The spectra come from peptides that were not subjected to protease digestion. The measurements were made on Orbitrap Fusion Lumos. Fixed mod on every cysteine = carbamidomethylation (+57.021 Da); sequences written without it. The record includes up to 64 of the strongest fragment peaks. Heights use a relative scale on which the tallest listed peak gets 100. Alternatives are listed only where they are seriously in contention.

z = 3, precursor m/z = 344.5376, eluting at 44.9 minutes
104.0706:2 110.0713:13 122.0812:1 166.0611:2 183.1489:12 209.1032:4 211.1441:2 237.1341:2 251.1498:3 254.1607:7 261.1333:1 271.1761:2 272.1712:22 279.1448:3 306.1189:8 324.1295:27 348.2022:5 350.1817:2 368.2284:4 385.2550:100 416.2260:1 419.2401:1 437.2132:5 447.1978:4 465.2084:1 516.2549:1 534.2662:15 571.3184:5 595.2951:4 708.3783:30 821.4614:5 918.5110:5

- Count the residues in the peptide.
  9 residues in total.

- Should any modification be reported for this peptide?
  No modifications to list.

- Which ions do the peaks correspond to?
  385.2550 y3 +PRL; 571.3184 y5 +AD; 708.3783 y6 +H; 821.4614 y7 +I; 918.5110 y8 +P; 211.1441 b2 +IP; 271.1761 y2-NH3; 368.2284 y3-NH3; 183.1489 a2; 209.1032 int HA; 251.1498 int IH; 254.1607 int PR; 324.1295 int HAD; 348.2022 int PIH; 419.2401 int PIHA; 437.2132 int IHAD; 534.2662 int PIHAD; 110.0713 Imm-H

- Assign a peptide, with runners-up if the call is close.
  IPIHADPRL (prob. 0.99)

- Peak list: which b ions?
  b2.

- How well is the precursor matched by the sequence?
  Calculation gives m/z 344.5381, hence an error of -1.3 ppm.

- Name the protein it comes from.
  DNA-directed RNA polymerases I and III subunit RPAC1 (POLR1C, O15160), residues 113 to 121.

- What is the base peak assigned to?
  The peak at m/z 385.2550 is assigned to y3, which represents the last 3 residues (PRL), charge 1+.